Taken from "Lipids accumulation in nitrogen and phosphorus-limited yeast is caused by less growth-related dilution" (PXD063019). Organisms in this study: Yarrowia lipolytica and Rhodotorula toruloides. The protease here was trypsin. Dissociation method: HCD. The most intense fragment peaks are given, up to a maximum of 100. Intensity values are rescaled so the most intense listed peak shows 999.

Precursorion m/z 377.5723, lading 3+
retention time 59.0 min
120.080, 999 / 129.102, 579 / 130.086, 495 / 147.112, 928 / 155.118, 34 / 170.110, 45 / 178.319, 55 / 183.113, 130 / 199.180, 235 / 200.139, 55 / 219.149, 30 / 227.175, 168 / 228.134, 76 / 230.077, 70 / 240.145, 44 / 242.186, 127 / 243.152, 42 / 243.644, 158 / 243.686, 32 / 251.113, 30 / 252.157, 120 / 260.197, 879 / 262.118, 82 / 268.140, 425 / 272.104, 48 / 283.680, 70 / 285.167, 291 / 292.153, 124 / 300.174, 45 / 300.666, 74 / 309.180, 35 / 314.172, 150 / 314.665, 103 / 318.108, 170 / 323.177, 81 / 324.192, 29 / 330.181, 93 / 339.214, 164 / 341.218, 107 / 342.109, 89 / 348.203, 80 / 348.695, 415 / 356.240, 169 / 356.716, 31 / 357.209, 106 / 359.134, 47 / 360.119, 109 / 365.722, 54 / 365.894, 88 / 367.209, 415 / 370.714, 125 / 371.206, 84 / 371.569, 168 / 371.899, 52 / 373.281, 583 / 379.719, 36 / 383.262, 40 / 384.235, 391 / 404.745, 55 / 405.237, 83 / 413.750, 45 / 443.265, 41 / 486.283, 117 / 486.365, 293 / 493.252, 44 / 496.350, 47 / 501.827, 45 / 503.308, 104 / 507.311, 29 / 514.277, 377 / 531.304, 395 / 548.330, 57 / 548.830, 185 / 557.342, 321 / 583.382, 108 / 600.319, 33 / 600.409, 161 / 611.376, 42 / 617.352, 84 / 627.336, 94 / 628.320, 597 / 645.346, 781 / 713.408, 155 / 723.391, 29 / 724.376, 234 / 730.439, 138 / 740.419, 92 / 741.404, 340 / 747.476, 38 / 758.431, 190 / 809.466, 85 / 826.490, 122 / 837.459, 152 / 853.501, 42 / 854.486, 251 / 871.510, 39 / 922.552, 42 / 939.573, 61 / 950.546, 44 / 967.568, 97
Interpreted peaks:
120.080: imm(F)
129.102: y1-18
130.086: y1-17
147.112: y1
199.180: int(LL-28)
200.139: int(NL-28)
227.175: int(LL)
228.134: int(NL)
242.186: y2-18
243.686: y4(2+)
260.197: y2
262.118: int(FN)
268.140: b2-17
285.167: b2
314.172: b5-18(2+)
314.665: b5-17(2+)
323.177: b5(2+)
341.218: int(NLL)
356.240: a3
367.209: b3-17
370.714: b6-18(2+)
371.206: b6-17(2+)
371.569: precursor-18(3+)
371.899: precursor-17(3+)
373.281: y3
379.719: b6(2+)
384.235: b3
486.365: y4
501.827: y8(2+)
503.308: a4
514.277: b4-17
531.304: b4
583.382: y5-17
600.409: y5
617.352: a5
627.336: b5-18
628.320: b5-17
645.346: b5
730.439: a6
740.419: b6-18
741.404: b6-17
747.476: y6
758.431: b6
853.501: b7-18
854.486: b7-17
871.510: b7
967.568: b8-17
ID: QRVFNLLLK
Estimated confidence: 0.99
Next best: n/a
Modifications: none | Chemical formula: C53H91N15O12 | Error: -1.8 ppm | Cleavages seen: 8 of 8 | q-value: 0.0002